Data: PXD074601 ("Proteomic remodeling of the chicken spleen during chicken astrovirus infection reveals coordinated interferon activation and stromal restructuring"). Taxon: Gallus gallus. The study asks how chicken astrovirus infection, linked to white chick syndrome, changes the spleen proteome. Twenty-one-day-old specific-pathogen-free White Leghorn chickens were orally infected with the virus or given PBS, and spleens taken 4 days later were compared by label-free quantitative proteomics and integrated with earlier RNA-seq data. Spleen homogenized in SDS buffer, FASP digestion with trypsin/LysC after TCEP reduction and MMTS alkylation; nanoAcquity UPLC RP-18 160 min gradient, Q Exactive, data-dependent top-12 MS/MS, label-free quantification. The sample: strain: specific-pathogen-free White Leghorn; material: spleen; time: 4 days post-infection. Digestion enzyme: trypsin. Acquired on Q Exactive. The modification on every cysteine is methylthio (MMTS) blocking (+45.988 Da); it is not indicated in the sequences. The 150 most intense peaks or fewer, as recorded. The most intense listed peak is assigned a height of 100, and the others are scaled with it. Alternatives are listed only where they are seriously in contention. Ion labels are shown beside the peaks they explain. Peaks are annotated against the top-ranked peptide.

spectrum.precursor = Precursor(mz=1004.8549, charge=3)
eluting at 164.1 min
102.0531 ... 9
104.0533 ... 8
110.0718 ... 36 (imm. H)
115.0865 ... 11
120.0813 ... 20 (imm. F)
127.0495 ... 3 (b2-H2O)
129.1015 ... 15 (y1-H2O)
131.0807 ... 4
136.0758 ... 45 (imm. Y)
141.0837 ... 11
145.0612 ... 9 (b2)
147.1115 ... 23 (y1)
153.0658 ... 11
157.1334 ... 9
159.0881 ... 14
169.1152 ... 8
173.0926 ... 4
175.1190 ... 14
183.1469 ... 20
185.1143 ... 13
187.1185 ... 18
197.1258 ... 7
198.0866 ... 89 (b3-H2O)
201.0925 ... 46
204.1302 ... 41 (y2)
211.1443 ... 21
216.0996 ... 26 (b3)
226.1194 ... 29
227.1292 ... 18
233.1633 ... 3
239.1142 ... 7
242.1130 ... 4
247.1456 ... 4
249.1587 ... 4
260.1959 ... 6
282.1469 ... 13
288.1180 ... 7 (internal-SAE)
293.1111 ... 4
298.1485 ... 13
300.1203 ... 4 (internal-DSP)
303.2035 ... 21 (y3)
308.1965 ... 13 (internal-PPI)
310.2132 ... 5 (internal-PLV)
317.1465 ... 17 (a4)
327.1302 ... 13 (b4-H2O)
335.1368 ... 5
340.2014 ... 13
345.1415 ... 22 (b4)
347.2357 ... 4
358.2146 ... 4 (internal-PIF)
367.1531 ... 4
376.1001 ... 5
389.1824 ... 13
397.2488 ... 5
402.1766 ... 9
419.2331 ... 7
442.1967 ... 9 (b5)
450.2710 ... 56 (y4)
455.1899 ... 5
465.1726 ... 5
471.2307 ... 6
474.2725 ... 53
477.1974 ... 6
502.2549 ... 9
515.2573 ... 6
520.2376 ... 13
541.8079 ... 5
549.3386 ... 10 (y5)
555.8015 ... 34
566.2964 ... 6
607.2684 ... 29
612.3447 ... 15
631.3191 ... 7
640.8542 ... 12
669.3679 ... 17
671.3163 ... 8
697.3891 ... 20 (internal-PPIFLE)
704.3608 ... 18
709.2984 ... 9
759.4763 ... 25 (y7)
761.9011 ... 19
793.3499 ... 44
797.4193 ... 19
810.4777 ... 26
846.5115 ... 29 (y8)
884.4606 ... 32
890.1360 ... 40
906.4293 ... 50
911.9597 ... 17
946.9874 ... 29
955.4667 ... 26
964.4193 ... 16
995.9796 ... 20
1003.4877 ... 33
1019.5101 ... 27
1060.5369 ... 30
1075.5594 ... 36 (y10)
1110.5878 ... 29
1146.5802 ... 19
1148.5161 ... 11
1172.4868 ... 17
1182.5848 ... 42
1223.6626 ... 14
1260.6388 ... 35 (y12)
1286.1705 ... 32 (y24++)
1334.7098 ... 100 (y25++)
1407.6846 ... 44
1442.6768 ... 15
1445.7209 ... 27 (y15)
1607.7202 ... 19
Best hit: GSAEPPIFLEIHYLGGANANDSPLVFVGK
Conf.: firm
Runners-up: none in contention
Calculated monoisotopic mass: 3011.5393 Da
Precursor mass error: +1.2 ppm
Matched intensity: 38%
Measured neutral mass: 3011.543 Da
Stretches of unproven order: G1-S2, P6-L14, G15-A17, N18-A19, N20-D21, P23-L24